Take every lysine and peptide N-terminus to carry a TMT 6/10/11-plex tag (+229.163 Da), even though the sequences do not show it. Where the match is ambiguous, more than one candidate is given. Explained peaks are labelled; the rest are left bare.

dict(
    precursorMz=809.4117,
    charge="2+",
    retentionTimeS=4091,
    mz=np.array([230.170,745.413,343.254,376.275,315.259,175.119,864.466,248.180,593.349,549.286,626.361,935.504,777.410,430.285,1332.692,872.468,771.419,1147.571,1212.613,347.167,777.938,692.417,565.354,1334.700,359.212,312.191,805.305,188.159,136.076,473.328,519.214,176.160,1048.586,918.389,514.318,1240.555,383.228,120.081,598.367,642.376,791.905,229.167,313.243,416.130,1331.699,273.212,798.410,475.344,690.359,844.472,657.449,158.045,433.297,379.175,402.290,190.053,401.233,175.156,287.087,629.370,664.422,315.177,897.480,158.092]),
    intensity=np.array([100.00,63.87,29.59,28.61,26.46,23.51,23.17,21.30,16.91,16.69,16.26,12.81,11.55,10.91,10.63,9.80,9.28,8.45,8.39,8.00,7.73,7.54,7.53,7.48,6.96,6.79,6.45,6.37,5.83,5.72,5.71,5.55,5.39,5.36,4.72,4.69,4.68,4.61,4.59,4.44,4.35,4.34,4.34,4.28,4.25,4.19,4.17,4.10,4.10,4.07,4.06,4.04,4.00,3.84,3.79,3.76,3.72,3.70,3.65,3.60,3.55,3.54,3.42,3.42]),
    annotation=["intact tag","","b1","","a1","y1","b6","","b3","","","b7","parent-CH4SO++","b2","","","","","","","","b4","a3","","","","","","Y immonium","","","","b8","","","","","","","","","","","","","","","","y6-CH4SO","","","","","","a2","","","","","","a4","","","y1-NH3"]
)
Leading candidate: LSYVGDAITM[Oxidation]M[Oxidation]R
Assignment confidence: 99%
Chemical formula: C66[13C]4H117N16[15N]O22S2
Calculated monoisotopic mass: 1616.8105 Da
Precursor mass error: -1.0 ppm
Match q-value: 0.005
Measured neutral mass: 1616.809 Da
Order not shown by the fragments: G5-D6, T9-M11

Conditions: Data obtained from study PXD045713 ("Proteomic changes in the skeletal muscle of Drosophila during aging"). Biological source: Drosophila melanogaster. Sample conditions: run type: fraction series; strain: w1118; material: thorax (skeletal muscle), male; mixed conditions: age 1 week and 8 weeks; fraction: 8. The digesting enzyme was trypsin. Fragment spectra were generated by HCD and measured on Orbitrap Fusion.